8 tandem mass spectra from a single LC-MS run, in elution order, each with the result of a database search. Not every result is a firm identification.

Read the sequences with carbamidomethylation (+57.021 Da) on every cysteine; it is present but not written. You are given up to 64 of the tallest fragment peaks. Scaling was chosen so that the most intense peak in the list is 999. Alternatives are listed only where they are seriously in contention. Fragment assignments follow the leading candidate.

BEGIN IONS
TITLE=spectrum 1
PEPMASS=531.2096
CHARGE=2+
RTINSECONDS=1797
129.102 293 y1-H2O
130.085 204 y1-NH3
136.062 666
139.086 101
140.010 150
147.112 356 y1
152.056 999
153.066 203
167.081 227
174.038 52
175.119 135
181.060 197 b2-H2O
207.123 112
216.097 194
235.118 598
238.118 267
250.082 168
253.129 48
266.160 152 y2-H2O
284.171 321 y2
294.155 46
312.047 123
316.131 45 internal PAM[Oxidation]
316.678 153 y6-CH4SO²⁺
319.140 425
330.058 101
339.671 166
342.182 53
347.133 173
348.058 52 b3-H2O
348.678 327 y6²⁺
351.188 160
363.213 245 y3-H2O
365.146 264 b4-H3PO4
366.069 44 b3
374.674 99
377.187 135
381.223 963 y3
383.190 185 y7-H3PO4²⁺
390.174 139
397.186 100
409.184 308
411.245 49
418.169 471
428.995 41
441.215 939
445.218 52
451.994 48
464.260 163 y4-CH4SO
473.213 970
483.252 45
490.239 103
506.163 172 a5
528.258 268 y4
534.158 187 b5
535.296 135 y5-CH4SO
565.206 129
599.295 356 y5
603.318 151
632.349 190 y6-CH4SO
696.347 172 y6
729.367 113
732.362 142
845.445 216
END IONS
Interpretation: [Gln->pyro-Glu]-QSS[Phospho]PAM[Oxidation]PHK
Probability: 80%
Alternatives: [Gln->pyro-Glu]-QS[Phospho]SPAM[Oxidation]PHK 20%
Positional isomers that this scan does not fully resolve.

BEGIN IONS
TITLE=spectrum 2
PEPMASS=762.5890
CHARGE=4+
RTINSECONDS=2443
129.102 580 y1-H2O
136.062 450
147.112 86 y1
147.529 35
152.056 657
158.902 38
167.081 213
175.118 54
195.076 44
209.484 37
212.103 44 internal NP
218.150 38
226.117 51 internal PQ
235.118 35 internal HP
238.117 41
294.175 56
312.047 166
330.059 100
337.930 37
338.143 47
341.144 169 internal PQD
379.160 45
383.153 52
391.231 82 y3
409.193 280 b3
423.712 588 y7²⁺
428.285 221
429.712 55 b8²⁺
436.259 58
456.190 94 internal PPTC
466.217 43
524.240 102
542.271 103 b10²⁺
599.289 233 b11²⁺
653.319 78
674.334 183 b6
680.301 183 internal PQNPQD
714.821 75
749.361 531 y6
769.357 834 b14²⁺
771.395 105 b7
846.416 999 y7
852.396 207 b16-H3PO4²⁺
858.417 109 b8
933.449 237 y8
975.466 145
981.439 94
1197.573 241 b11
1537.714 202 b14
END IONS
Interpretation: DRHPPAPSPQNPQDPS[Phospho]PDTSPPTCPFK
Probability: 98%
Mods: phosphorylation on S16; Precursor mass error: -0.4 ppm; Backbone bonds with an ion: 12 of 26

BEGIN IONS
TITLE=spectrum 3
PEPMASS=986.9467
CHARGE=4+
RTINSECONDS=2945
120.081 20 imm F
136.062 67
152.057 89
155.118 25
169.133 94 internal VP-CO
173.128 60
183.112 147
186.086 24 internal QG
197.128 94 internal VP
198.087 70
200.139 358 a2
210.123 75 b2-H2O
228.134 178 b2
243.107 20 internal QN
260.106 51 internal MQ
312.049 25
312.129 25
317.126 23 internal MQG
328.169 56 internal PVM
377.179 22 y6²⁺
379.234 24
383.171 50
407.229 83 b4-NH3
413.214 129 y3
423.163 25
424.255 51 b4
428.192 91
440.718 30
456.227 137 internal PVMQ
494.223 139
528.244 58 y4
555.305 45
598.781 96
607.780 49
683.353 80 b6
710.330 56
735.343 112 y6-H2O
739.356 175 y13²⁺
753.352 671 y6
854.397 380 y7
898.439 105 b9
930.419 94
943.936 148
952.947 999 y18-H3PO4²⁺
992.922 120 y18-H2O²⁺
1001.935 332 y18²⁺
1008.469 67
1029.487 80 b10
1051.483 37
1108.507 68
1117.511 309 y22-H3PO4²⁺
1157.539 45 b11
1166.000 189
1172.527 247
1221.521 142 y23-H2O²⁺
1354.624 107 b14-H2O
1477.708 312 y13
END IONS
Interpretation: QVPVMQGTGMQGASIQGGSQPGGFS[Phospho]PGQNQVTPQDHEK
Probability: 90%
Mods: phosphorylation on S25; Precursor mass error: -1.1 ppm; Backbone bonds with an ion: 12 of 37

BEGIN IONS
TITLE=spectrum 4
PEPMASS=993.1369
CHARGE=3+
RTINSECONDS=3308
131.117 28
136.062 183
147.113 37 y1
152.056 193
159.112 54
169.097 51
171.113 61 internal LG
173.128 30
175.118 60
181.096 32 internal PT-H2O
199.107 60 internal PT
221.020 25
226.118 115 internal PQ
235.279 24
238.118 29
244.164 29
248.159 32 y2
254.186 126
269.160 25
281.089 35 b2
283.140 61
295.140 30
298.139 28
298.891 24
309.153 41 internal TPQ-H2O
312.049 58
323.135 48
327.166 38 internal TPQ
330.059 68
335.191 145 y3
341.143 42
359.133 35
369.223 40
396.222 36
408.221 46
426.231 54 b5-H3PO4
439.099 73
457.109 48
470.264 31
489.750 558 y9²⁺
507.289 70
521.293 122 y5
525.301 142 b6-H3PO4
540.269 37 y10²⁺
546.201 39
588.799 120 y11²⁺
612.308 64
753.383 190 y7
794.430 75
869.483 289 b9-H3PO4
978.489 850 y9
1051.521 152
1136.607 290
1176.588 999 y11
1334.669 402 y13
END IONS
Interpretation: LS[Phospho]VGSVTSRPST[Phospho]PTLGTPTPQTMSVSTK
Probability: 45%
Alternatives: LS[Phospho]VGSVTSRPS[Phospho]TPTLGTPTPQTMSVSTK 15%; LSVGS[Phospho]VTSRPST[Phospho]PTLGTPTPQTMSVSTK 5%
Positional isomers that this scan does not fully resolve.

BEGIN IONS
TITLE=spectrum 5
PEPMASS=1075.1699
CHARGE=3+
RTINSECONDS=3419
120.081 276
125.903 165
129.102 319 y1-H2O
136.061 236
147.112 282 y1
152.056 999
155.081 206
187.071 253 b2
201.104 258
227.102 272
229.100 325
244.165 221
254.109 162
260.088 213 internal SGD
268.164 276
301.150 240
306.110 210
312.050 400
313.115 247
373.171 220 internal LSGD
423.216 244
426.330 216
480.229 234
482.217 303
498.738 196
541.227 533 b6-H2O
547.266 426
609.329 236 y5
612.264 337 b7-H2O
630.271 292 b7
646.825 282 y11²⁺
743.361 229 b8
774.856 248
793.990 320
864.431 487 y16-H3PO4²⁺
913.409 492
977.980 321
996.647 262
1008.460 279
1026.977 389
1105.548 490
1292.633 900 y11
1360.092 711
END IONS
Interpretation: EGLSGDALSSPSAPEPVVGT[Phospho]PDDKLDADYIK
Probability: 45%
Alternatives: EGLSGDALSS[Phospho]PSAPEPVVGTPDDKLDADYIK 5%
Positional isomers that this scan does not fully resolve.

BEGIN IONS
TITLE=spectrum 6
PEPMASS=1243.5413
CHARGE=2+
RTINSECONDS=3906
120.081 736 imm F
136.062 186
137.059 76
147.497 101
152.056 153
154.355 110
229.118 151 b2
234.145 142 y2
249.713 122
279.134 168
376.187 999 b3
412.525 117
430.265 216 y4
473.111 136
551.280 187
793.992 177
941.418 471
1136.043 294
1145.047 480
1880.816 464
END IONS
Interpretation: LDFLPEMMVDHCSLNSS[Phospho]PVSK
Probability: 35%
Alternatives: LDFLPEMMVDHCSLNS[Phospho]SPVSK 10%; LDFLPEMMVDHCS[Phospho]LNSSPVSK 10%
Positional isomers that this scan does not fully resolve.

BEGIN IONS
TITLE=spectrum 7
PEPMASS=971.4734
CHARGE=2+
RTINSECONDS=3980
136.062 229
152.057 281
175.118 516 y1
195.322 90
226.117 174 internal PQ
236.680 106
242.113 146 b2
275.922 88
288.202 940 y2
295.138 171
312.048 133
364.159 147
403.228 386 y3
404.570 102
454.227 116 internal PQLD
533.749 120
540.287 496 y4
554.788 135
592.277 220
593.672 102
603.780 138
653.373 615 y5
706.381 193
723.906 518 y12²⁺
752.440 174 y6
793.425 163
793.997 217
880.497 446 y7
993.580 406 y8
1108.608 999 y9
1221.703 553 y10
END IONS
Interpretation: [Acetyl]-AQSS[Phospho]PQLDIQVLHDLR
Probability: 75%
Alternatives: [Acetyl]-AQS[Phospho]SPQLDIQVLHDLR 25%
Positional isomers that this scan does not fully resolve.

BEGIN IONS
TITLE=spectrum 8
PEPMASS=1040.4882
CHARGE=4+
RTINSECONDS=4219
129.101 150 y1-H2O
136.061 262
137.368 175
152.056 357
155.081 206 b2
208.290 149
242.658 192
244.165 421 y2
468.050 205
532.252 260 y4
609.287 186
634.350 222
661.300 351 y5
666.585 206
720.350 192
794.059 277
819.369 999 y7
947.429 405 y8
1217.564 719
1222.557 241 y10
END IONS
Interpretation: GPLPSPTAGLEESSGQGPSS[Phospho]PVALLGQVQDFQQSAECQPK
Probability: 20%
Alternatives: GPLPS[Phospho]PTAGLEESSGQGPSSPVALLGQVQDFQQSAECQPK 20%; GPLPSPTAGLEESSGQGPS[Phospho]SPVALLGQVQDFQQSAECQPK 5%
Positional isomers that this scan does not fully resolve.

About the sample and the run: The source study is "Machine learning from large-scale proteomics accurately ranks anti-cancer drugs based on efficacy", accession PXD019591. Organism of origin: Homo sapiens. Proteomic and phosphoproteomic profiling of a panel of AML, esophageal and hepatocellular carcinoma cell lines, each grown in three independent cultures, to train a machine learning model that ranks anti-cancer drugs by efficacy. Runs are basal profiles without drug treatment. Sample conditions: material: cancer cell line. The digest was prepared with trypsin. Analysis was carried out on Q Exactive Plus.